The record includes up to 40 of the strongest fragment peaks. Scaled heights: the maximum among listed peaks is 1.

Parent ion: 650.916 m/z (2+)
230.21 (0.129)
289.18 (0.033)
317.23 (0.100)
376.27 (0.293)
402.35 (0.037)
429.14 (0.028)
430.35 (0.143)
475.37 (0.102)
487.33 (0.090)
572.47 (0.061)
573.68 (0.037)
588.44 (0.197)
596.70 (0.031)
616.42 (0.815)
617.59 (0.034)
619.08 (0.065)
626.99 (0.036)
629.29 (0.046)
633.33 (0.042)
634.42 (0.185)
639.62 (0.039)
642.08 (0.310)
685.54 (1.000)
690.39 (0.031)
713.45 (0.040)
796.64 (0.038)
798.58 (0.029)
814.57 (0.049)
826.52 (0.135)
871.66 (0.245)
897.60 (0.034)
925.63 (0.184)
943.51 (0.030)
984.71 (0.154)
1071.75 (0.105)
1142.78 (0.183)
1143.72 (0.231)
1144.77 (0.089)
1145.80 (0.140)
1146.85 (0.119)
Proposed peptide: [TMT6plex]-SLGEPLVK[TMT6plex]
Conf.: near certain
Could also be: none
Modifications: a TMT 6/10/11-plex tag on the N-terminus and a TMT 6/10/11-plex tag on K8 | Monoisotopic mass: 1299.8168 Da | From protein: DNA-binding protein RFX2 (RFX2, P48378) | Species: Homo sapiens | Precursor neutral mass: 1299.817 Da | Residues whose order the peaks leave open: none
Fragment ions:
a1+	289.18
b1+	317.23
y1+	376.27
a2+	402.35
b2+	430.35
y2+	475.37
b3+	487.33
y3+	588.44
b4+	616.42
b4+ M+1	617.59
prec-H2O++	642.08
y4+	685.54
b5+	713.45
y5-H2O+	796.64
a6+	798.58
y5+	814.57
b6+	826.52
y6+	871.66
a7+	897.60
b7+	925.63
y7+	984.71

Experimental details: This sample is of Homo sapiens origin. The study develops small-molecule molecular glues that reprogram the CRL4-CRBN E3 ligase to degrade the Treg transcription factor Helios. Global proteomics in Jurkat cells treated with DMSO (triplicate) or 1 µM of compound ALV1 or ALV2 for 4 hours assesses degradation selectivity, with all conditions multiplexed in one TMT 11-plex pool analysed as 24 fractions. Conditions of this sample: run type: fraction series; strain: Jurkat; material: cells; health: T-cell acute lymphoblastic leukemia cell line; time: 4 hours; tmt channels: vehicle (DMSO) x3, ALV1 1 µM, ALV2 1 µM; fraction: 17. The digesting enzyme was trypsin. These are CID spectra acquired on Orbitrap Fusion Lumos. The fragment scans are low resolution (about ±0.5 m/z).